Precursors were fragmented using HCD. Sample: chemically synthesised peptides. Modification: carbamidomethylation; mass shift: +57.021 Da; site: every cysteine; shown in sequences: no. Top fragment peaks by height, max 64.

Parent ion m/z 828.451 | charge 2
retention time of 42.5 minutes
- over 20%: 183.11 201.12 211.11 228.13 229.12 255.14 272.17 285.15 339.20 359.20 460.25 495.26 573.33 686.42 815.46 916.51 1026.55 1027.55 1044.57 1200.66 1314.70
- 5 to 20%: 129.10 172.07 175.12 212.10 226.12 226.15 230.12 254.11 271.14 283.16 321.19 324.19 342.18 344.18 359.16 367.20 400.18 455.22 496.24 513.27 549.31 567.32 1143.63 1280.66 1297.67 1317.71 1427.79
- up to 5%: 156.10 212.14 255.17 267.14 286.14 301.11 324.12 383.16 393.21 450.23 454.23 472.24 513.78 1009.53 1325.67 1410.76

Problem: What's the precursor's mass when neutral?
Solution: 1654.887 Da, found by subtracting 1.00728 from the m/z and multiplying the difference by 2.

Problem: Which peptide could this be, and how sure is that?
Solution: EVLNGVQTELLTSPR
Probability: 0.99

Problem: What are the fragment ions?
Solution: 175.12: y1, 272.17: y2, 359.20: y3, 460.25: y4, 573.33: y5, 686.42: y6, 815.46: y7, 916.51: y8, 1044.57: y9, 1143.63: y10, 1200.66: y11, 1314.70: y12, 1427.79: y13, 229.12: b2, 513.27: b5, 255.14: y2-NH3, 342.18: y3-NH3, 1026.55: y9-H2O, 513.78: y9-H2O^2, 1410.76: y13-NH3, 211.11: b2-H2O, 324.19: b3-H2O, 495.26: b5-H2O, 496.24: b5-NH3, 201.12: a2, 172.07: int. NG, 212.10: int. QT-H2O, 228.13: int. LN, 230.12: int. QT, 271.14: int. NGV, 285.15: int. LNG, 286.14: int. TSP, 344.18: int. TEL, 359.16: int. QTE, 472.24: int. QTEL, 1027.55: y9-H2O isotope

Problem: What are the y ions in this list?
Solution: y1, y2, y3, y4, y5, y6, y7, y8, y9, y10, y11, y12 and y13.